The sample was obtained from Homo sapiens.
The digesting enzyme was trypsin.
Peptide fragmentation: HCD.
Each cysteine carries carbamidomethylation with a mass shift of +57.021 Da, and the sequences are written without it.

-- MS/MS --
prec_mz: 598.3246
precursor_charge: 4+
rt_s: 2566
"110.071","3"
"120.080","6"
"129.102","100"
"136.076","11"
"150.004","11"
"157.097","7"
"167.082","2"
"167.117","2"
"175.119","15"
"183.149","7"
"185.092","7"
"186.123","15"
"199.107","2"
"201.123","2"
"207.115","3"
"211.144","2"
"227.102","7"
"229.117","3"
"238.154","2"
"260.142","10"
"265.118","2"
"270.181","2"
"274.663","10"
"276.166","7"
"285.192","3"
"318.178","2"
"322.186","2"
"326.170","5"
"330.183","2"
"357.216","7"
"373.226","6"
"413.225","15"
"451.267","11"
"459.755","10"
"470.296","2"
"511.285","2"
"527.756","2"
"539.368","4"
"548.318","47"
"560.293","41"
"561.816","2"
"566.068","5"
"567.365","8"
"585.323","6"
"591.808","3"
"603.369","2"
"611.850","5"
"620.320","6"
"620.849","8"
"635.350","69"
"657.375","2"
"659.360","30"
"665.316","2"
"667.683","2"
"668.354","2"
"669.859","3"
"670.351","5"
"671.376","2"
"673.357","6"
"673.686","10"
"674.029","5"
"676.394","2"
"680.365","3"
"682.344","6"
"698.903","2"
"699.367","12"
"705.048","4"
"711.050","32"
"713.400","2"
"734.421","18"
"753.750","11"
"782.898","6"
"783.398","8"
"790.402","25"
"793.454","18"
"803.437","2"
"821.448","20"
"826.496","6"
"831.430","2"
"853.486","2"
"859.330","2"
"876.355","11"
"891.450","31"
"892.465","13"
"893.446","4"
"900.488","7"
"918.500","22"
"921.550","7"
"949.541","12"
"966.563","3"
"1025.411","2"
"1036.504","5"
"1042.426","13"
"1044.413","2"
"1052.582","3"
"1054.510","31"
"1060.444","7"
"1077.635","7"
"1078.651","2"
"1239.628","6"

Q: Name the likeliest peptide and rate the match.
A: MKISRPLPEVGKYTMVFHTR (near certain)

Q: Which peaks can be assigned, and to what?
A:
110.07 → immonium H
120.08 → immonium F
136.08 → immonium Y
175.12 → y1+
207.12 → y3++
260.14 → b2+
276.17 → y2+
285.19 → VGK internal
326.17 → PEV internal
330.18 → y5++
373.23 → b3+
413.23 → y3+
511.29 → PEVGK internal
527.76 → y8++
560.29 → y4+
591.81 → y9++
620.32 → y10++
659.36 → y5+
669.86 → y11++
673.36 → y17+++
673.69 → y17+++ iso1
711.05 → y18+++
753.75 → y19+++
782.90 → y13++
783.40 → y13++ iso1
790.40 → y6+
826.50 → b7+
891.45 → y7+
1036.50 → y8-H2O+
1052.58 → b9+
1054.51 → y8+
1239.63 → y10+

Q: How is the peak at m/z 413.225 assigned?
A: Identity of m/z 413.225: y3+ - the last 3 residues (HTR), charge 1+.

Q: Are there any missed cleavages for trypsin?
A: Uncut after K2 and K12; total 2.